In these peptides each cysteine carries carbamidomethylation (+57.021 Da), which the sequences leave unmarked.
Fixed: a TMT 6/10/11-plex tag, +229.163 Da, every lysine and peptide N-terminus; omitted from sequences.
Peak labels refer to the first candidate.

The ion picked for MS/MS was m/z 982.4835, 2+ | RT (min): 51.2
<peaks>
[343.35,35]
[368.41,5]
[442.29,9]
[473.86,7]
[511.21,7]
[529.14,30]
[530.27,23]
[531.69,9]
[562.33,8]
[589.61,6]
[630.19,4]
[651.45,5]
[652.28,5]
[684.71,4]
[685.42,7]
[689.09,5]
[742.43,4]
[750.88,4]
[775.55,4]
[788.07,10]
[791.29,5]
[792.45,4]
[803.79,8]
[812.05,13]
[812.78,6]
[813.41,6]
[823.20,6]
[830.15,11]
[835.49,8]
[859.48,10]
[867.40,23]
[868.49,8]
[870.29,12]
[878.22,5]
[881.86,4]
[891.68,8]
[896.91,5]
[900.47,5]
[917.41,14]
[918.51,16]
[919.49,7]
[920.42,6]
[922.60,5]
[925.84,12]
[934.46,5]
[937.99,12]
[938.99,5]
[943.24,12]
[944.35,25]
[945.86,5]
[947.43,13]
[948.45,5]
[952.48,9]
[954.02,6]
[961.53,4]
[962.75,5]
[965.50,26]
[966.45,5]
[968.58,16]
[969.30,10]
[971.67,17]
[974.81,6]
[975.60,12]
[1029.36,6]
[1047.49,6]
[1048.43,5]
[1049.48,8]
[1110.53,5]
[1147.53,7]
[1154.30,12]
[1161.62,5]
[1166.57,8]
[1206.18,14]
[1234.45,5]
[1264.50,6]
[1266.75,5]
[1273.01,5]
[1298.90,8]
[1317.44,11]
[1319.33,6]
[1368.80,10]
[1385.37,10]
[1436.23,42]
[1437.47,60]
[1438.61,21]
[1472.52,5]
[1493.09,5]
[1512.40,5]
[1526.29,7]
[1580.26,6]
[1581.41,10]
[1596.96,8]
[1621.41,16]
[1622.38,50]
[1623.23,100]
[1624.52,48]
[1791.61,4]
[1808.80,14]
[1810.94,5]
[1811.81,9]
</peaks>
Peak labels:
- y5, 529.14
- y8, 859.48
- y10, 1047.49
- y14, 1437.47
- y16, 1621.41
- b1, 343.35
- b6, 788.07
- b7, 917.41
- y5-H2O, 511.21
- y10-H2O, 1029.36
- y14 M+1, 1438.61
Ranking: {"LPSSSSEMGSQDGSPLR": "strong"}
Molecular formula: C77[13C]4H135N22[15N]O31S
Calculated mass: 1962.9520 Da
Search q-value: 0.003
Measured neutral mass: 1962.952 Da
Residues the ladder does not order: P2-S3, M8-G9, S10-D12, G13-R17

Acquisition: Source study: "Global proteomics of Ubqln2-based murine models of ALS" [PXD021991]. The study covers Homo sapiens and Mus musculus. The study asks how loss or mutation of the proteasome shuttle UBQLN2, linked to familial ALS/FTD, changes the proteome of mouse neural tissue. This dataset is one TMT10-plex of hippocampus from Ubqln2 knockout and wild-type littermate male mice. It was split into 12 high-pH reversed-phase fractions, each analysed by SPS-MS3. Sample conditions: material: hippocampus; tmt channels: Ubqln2 knockout and wild type littermates mixed; method: TMT10-plex SPS-MS3, Orbitrap Fusion; fraction: 2. The peptides come from proteins digested with trypsin. Peptides were fragmented with CID. Fragment m/z values are accurate only to about 0.5.